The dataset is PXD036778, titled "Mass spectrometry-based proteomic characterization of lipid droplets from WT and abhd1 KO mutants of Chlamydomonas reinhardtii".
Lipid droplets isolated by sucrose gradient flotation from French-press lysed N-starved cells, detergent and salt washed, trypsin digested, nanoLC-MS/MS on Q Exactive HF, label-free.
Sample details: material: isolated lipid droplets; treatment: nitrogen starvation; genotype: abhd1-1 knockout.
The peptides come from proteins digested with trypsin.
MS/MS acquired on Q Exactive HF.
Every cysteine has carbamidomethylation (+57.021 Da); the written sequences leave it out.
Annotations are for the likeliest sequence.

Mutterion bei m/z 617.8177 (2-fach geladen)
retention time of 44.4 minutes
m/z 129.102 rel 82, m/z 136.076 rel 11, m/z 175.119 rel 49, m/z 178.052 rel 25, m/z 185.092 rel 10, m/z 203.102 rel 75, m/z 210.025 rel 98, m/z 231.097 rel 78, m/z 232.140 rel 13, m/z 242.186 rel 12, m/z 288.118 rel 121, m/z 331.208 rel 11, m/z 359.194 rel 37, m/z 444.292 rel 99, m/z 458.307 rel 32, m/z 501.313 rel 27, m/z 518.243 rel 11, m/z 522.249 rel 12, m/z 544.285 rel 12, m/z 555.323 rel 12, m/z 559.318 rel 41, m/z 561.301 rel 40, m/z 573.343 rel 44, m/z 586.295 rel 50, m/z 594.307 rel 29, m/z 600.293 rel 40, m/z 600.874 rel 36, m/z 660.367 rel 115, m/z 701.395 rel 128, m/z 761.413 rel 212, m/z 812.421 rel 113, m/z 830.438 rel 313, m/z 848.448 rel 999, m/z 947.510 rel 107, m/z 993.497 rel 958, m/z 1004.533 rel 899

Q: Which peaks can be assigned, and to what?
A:
ion	m/z
y1	175.119
y2	232.140
y3	331.208
y4	444.292
y5	559.318
y6	660.367
y7	761.413
y8	848.448
y9	947.510
y10	1004.533
b2	231.097
b3	288.118
y8-H2O	830.438
a2	203.102

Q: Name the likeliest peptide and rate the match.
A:
1) TEGVSTTDIVGR: 0.99

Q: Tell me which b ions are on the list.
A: b2 and b3.

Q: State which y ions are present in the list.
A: y1, y2, y3, y4, y5, y6, y7, y8, y9 and y10.

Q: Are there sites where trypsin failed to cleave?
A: No missed cleavages.